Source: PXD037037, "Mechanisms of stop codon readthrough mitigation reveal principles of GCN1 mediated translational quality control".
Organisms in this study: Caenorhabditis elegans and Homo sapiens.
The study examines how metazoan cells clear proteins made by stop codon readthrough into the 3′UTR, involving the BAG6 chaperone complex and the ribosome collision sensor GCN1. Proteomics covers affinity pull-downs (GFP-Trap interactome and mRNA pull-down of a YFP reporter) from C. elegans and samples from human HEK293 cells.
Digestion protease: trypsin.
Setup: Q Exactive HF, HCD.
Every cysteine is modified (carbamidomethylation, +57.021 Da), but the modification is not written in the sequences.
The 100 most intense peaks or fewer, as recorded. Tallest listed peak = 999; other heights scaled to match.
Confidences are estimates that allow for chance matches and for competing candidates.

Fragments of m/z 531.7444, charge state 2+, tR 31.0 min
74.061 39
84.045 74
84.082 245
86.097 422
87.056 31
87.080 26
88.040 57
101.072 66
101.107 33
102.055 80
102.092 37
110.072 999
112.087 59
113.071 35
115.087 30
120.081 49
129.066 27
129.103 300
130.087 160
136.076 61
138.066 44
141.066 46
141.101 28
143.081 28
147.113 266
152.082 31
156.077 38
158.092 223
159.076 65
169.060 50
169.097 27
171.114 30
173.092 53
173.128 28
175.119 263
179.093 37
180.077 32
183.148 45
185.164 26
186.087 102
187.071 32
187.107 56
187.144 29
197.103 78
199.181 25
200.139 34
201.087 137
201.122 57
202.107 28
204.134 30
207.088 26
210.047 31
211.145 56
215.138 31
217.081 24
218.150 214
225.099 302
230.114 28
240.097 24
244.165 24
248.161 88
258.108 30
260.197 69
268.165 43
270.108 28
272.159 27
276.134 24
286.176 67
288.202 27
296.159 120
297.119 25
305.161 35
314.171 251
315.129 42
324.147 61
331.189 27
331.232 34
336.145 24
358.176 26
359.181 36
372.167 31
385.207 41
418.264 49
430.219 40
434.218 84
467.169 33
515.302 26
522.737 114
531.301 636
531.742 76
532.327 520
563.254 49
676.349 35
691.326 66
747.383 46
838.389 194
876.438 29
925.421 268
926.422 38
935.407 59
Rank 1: HSFQEAMGR
Estimated confidence: 99%
Modifications: none
Elemental formula: C44H67N15O14S
Calculated monoisotopic mass: 1061.4713 Da
Precursor mass error: +2.8 ppm
Explained intensity: 35%
Cleavages seen: 6 of 8
Protein: Probable isocitrate dehydrogenase [NAD] subunit beta, mitochondrial (idhb-1, Q93353)
Residues: 306-314
Precursor neutral mass: 1061.474 Da
Annotation:
m/z 84.045: E-H2O immonium
m/z 101.072: Q immonium
m/z 102.055: E immonium
m/z 110.072: H immonium
m/z 112.087: R-NH3 immonium
m/z 120.081: F immonium
m/z 158.092: y1-NH3
m/z 175.119: y1
m/z 197.103: a2
m/z 207.088: b2-H2O
m/z 225.099: b2
m/z 372.167: b3
m/z 434.218: y4
m/z 522.737: prec-H2O++
m/z 531.742: prec++
m/z 563.254: y5
m/z 691.326: y6
m/z 838.389: y7
m/z 925.421: y8
m/z 926.422: y8 iso1